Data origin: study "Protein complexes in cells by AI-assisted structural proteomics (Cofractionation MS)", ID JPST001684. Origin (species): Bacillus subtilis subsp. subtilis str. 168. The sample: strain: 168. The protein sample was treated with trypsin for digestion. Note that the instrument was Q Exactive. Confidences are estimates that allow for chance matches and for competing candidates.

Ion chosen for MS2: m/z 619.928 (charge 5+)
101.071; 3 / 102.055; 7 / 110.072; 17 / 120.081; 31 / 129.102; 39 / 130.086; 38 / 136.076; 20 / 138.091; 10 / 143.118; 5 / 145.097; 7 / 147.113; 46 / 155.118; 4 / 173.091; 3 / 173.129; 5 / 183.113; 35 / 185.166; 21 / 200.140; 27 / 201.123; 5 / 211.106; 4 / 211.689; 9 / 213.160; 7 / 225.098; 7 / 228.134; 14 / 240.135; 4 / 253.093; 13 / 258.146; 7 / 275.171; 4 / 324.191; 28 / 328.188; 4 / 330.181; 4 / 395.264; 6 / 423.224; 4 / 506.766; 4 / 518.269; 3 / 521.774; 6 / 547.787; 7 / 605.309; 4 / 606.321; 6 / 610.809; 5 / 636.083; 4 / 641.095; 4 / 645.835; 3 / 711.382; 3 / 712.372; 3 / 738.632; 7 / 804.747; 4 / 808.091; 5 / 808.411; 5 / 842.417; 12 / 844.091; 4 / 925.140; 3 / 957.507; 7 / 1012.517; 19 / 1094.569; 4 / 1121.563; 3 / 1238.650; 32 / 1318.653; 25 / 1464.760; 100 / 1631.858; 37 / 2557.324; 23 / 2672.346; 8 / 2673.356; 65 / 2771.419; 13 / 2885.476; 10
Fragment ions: y1 (147.113); y3 (423.224); y11 (1464.760); y24 (2885.476); b2 (211.106); b3 (324.191); b9++ (518.269); b15 (1631.858); b23 (2673.356); y1-H2O (129.102); y1-NH3 (130.086); y2-H2O (258.146); a2 (183.113); internal VL-CO (185.166); internal VL (213.160); internal DH-CO (225.098); internal DH (253.093); internal LVD (328.188); Q immonium (101.071); E immonium (102.055); H immonium (110.072); F immonium (120.081)
Suggested sequence: [-17.0265]-QVLVDHGFRLPSALDNRPLRFEEFEK
Assignment confidence: 60%